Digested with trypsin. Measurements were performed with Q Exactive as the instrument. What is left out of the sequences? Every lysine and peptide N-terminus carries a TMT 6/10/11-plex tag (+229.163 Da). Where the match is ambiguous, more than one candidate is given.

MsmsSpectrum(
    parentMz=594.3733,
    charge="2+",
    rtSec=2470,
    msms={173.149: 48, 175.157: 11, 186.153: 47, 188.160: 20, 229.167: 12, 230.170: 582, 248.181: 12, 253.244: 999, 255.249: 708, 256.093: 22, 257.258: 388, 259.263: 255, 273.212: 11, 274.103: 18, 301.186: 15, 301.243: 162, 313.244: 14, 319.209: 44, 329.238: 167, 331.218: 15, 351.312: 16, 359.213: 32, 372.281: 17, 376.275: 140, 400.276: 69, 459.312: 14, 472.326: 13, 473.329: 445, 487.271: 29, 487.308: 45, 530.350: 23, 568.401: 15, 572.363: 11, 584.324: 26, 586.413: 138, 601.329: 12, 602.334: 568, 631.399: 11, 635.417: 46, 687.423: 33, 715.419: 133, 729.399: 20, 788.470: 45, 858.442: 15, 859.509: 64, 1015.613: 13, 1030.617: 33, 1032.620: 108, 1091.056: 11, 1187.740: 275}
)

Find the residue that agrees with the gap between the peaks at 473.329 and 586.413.
A residue mass of 113.084, that of leucine or isoleucine (L/I), matches the observed gap of 113.084.

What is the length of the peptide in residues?
The peptide has 7 residues.

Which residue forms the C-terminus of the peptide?
Lysine, written K.

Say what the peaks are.
230.170 is cleaved tag; 602.334 is b(4); 473.329 is y(2); 1187.740 is prec; 329.238 is b(1); 301.243 is a(1); 376.275 is y(1); 586.413 is y(3); 715.419 is b(5); 400.276 is b(2); 859.509 is y(6); 788.470 is y(5); 487.308 is b(3); 687.423 is a(5); 584.324 is b(4)-H2O; 256.093 is int ASD-H2O; 274.103 is int ASD; 372.281 is a(2); 568.401 is y(3)-H2O; 459.312 is a(3)

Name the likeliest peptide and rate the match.
1. VASDLPK [0.99]

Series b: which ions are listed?
b1, b2, b3, b4 and b5.